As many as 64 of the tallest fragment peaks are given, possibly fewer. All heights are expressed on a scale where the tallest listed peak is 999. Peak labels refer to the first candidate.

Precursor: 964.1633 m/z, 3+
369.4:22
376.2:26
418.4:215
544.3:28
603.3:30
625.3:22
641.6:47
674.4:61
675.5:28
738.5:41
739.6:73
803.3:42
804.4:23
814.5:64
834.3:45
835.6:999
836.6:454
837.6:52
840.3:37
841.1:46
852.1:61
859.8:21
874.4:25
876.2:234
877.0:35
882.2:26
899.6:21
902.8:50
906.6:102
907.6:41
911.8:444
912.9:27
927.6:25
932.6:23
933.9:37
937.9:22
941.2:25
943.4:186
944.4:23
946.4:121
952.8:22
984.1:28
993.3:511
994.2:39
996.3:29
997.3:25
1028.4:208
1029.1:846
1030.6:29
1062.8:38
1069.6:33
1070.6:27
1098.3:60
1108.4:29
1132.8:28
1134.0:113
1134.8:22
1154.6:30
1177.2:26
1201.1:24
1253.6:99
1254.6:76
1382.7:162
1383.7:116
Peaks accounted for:
ion	m/z
y4	641.6
y5 +P	738.5
y6 +P	835.6
y6^2	418.4
y7 +A	906.6
y8 +Y	1069.6
b7	1154.6
b8 +V	1253.6
b9 +E	1382.7
b13^2	876.2
b14^2 +A	911.8
b15^2 +Y	993.3
b16^2 +A	1028.4
y6 iso1	836.6
y7 iso1	907.6
y8 iso1	1070.6
b8 iso1	1254.6
b9 iso1	1383.7
Possible sequences:
1) (+229.16)-EVYTDMWVEPEAAAYAPPPPAK(+229.16)	99%
Modifications: a TMT 6/10/11-plex tag on the N-terminus and a TMT 6/10/11-plex tag on K22; Molecular formula: C129[13C]8H202N26[15N]2O38S; Error: +0.6 ppm; Intensity explained: 59%; Bond coverage: 9 of 21; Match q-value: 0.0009; Protein: DNA (cytosine-5)-methyltransferase 3A (DNMT3A, Q9Y6K1); Residues: 434-455; Protein's organism: Homo sapiens; Neutral mass: 2889.468 Da

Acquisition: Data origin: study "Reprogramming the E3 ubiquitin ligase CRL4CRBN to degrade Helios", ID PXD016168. The sample is from Homo sapiens. Recorded for this sample: run type: fraction series; strain: Jurkat; material: cells; health: T-cell acute lymphoblastic leukemia cell line; time: 4 hours; tmt channels: vehicle (DMSO) x3, ALV1 1 µM, ALV2 1 µM; fraction: 23. The protein sample was treated with trypsin for digestion. The fragmentation method was CID, and the measurements were made on Orbitrap Fusion Lumos. Expect fragment mass errors of up to 0.5 m/z.